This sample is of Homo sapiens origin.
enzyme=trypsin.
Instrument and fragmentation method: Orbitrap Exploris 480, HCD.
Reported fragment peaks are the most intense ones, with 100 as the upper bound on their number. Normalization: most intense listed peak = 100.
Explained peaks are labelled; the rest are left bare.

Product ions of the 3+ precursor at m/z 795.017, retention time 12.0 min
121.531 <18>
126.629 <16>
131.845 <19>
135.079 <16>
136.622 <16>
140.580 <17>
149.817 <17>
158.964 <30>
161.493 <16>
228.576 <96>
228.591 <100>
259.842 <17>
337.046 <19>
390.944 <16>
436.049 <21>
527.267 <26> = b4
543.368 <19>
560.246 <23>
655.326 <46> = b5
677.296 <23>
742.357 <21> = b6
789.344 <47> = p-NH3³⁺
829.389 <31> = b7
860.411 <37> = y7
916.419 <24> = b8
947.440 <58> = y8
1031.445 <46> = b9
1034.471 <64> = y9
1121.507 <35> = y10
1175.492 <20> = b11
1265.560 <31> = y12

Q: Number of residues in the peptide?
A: Residue count: 22.

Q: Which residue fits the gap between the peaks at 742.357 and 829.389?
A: The interval measures 87.032 and matches serine (S), residue mass 87.032.

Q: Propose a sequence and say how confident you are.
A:
  RQNQQSSSDSGSSSSSEDERPK (prob. 99%)